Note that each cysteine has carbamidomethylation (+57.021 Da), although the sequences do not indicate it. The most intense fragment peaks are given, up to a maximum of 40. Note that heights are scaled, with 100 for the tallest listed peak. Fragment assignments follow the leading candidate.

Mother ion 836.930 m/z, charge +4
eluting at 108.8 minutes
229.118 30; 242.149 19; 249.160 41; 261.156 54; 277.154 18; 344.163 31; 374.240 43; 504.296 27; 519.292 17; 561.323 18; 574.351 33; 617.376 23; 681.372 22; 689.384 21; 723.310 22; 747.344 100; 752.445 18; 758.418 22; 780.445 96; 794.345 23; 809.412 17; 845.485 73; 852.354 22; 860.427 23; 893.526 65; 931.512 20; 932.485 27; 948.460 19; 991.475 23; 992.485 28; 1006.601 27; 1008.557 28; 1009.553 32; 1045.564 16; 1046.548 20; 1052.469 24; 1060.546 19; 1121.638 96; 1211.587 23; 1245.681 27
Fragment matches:
261.156  y2
374.240  y3
574.351  y5
689.384  y6
931.512  y8
1060.546  y9
1245.681  y11
991.475  y18++
277.154  b2
681.372  b6
780.445  b7
893.526  b8
1006.601  b9
1121.638  b10
561.323  b10++
249.160  a2
752.445  a7
229.118  int LD
242.149  int LQ
504.296  int PHGLV
617.376  int PHGLVL
Interpretation: IYPHGLVLLDLQSYDGDAQGKEEIDSILNK isolated at M+1, probability 0.30 or IYPHGLVLLDLQSYDGDAQ[Deamidated]GKEEIDSILNK, probability 0.30 or IYPHGLVLLDLQ[Deamidated]SYDGDAQGKEEIDSILNK, probability 0.30
Protein: Spermine synthase (SMS, P52788) | Precursor neutral mass: 3343.691 Da (M+1 peak)

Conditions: Source species: Homo sapiens. The proteins underwent trypsin digestion. Ions fragmented via HCD.